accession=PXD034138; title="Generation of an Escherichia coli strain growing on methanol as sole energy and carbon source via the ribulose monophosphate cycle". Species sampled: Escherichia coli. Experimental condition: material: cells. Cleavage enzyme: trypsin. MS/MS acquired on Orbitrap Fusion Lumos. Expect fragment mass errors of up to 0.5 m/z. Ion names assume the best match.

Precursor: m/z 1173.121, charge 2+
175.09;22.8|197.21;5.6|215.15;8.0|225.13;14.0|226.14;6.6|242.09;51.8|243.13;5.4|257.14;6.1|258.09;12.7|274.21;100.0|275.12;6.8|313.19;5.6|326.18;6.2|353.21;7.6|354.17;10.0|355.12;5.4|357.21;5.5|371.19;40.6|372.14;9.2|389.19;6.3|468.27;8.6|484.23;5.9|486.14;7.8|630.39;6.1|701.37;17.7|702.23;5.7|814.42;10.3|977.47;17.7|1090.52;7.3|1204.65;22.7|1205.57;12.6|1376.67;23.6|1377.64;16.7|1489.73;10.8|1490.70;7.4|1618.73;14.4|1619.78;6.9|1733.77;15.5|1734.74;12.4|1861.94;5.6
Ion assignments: 175.09 -> y1, 225.13 -> b2-NH3, 242.09 -> b2, 257.14 -> y2-NH3, 274.21 -> y2, 353.21 -> b3-H2O, 354.17 -> b3-NH3, 371.19 -> b3, 389.19 -> y3, 630.39 -> y5, 701.37 -> y6, 702.23 -> y6 iso1, 814.42 -> y7, 977.47 -> y8, 1090.52 -> y9, 1204.65 -> y10, 1205.57 -> y10 iso1, 1376.67 -> y12, 1377.64 -> y12 iso1, 1489.73 -> y13, 1490.70 -> y13 iso1, 1618.73 -> y14, 1619.78 -> y14 iso1, 1733.77 -> y15, 1734.74 -> y15 iso1, 1861.94 -> y16
Leading candidate: LQELKDELGDNLYIAQLDVR [99%]
Modifications: none | Monoisotopic mass: 2344.2274 Da | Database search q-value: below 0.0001 | From protein: NADP-dependent 3-hydroxy acid dehydrogenase YdfG (ydfG, Q8X505) | Location: 37-56 | Protein's organism: Escherichia coli | Stretches of unproven order: L1-Q2, G9-D10, Q16-L17